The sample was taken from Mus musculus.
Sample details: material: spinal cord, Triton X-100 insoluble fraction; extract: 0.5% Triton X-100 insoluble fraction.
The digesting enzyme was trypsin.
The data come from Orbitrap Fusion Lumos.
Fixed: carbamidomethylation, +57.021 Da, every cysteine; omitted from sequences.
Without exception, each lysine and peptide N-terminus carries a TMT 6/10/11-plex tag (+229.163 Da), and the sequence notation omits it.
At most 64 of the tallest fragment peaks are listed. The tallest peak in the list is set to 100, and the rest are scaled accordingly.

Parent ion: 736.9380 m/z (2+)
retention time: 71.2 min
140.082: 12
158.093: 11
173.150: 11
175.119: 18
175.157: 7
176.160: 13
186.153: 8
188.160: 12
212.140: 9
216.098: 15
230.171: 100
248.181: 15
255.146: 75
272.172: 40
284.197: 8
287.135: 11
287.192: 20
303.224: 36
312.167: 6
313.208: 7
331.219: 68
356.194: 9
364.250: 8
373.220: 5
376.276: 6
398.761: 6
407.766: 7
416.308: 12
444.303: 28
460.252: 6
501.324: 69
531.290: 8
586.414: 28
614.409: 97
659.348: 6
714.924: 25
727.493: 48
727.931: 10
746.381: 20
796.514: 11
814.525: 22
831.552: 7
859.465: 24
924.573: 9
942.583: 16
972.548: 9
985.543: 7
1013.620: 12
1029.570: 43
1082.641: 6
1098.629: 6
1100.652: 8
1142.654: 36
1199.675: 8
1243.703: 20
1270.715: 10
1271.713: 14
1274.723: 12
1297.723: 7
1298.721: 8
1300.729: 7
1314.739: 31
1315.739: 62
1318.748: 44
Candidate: TLGIISQASTPR
Confidence: confident, 99%
Precursor error: +3.6 ppm
Share of listed intensity explained: 69%
Backbone bonds with an ion: 11 of 11
Taxon: Mus musculus
Peak labels:
m/z 158.093: y1-NH3
m/z 175.119: y1
m/z 216.098: internal-SQ
m/z 230.171: tag ion
m/z 255.146: y2-NH3
m/z 272.172: y2
m/z 284.197: internal-LGI
m/z 287.135: internal-SQA
m/z 303.224: a1
m/z 331.219: b1
m/z 356.194: y3-NH3
m/z 373.220: y3
m/z 416.308: a2
m/z 444.303: b2
m/z 460.252: y4
m/z 501.324: b3
m/z 531.290: y5
m/z 586.414: a4
m/z 614.409: b4
m/z 659.348: y6
m/z 727.493: b5
m/z 727.931: precursor-H2O 2+
m/z 746.381: y7
m/z 796.514: b6-H2O
m/z 814.525: b6
m/z 859.465: y8
m/z 924.573: b7-H2O
m/z 942.583: b7
m/z 972.548: y9
m/z 1013.620: b8
m/z 1029.570: y10
m/z 1082.641: b9-H2O
m/z 1100.652: b9
m/z 1142.654: y11